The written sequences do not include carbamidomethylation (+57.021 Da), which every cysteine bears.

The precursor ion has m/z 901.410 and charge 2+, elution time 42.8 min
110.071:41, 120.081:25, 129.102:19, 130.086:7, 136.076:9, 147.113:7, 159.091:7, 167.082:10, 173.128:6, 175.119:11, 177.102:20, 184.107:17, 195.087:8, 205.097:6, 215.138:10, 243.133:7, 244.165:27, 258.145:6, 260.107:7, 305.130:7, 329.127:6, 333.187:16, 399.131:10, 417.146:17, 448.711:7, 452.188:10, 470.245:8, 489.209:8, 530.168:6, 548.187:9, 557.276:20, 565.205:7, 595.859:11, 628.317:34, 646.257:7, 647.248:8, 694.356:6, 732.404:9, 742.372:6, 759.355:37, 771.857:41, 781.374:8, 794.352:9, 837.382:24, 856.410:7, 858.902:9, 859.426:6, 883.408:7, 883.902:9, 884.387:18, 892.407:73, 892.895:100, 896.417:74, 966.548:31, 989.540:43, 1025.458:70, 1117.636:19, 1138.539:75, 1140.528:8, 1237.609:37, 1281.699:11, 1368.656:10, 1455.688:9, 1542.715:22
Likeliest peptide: QMSSMVIEHMASHGTR
Chance of being right: 0.99
Elemental formula: C72H120N24O24S3
Monoisotopic mass: 1800.8069 Da
Backbone bonds with an ion: 14 of 15
Order not fixed by the main ion series: G14-T15
Fragment matches: [(175.119, "y1"), (333.187, "y3"), (470.245, "y4"), (557.276, "y5"), (628.317, "y6"), (759.355, "y7"), (896.417, "y8"), (448.711, "y8 2+"), (1025.458, "y9"), (1138.539, "y10"), (1237.609, "y11"), (1368.656, "y12"), (1455.688, "y13"), (1542.715, "y14"), (771.857, "y14 2+"), (837.382, "y15 2+"), (260.107, "b2"), (565.205, "b5"), (329.127, "b3-H2O"), (417.146, "b4-NH3"), (548.187, "b5-NH3"), (647.248, "b6-NH3"), (892.407, "p-H2O 2+"), (892.895, "p-NH3 2+"), (195.087, "int. HG"), (215.138, "int. IE-CO"), (243.133, "int. IE"), (110.071, "H immonium")]

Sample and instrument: organism=Homo sapiens. How were the ions fragmented? By HCD.